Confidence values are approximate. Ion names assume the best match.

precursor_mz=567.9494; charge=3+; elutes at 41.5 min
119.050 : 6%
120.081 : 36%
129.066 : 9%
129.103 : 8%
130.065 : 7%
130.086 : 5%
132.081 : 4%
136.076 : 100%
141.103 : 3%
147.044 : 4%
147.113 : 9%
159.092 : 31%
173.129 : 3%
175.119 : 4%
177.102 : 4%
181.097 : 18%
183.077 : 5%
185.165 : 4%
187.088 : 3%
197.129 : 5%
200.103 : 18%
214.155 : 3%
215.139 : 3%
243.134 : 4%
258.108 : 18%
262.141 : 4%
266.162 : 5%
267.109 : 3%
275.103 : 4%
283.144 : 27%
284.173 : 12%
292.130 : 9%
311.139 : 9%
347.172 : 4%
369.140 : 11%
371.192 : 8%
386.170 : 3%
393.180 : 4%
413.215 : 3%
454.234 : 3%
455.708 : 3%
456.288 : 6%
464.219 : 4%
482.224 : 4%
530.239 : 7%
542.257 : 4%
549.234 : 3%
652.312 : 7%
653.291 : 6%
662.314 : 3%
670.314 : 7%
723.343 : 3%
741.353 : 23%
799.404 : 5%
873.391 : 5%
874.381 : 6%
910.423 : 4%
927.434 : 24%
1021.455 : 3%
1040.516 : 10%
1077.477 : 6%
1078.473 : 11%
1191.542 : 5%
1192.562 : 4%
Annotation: 147.11 y_1 | 284.17 y_2 | 413.22 y_3 | 542.26 y_4 | 670.31 y_5 | 741.35 y_6 | 927.43 y_7 | 464.22 y_7 2+ | 1040.52 y_8 | 292.13 b_2 | 549.23 b_5 | 662.31 b_6 | 129.10 y_1-H2O | 130.09 y_1-NH3 | 266.16 y_2-H2O | 652.31 y_5-H2O | 653.29 y_5-NH3 | 723.34 y_6-H2O | 455.71 y_7-NH3 2+ | 275.10 b_2-NH3 | 129.07 internal GA | 200.10 internal AQ | 215.14 internal EI-CO | 243.13 internal EI | 258.11 internal QE | 267.11 internal EH | 371.19 internal GAEI | 386.17 internal QGAE | 136.08 immonium Y | 159.09 immonium W
Top hit: YQGAEILWAQEEHK
How sure: 0.99
Modifications: none
Calculated monoisotopic mass: 1700.8158 Da
Matched intensity: 60%
Backbone bonds with an ion: 10 of 13
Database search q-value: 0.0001
Precursor neutral mass: 1700.826 Da
Residues the ladder does not order: Y1-Q2, G3-E5
Probable co-eluting peptide: YFAQIGFSQQHMDK [z=3] - 262.14 y_2 | 311.14 b_2 | 393.18 y_3 | 530.24 y_4 | 873.39 y_7 | 1077.48 y_9

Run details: The sample was digested using trypsin. Fragmentation mode: HCD.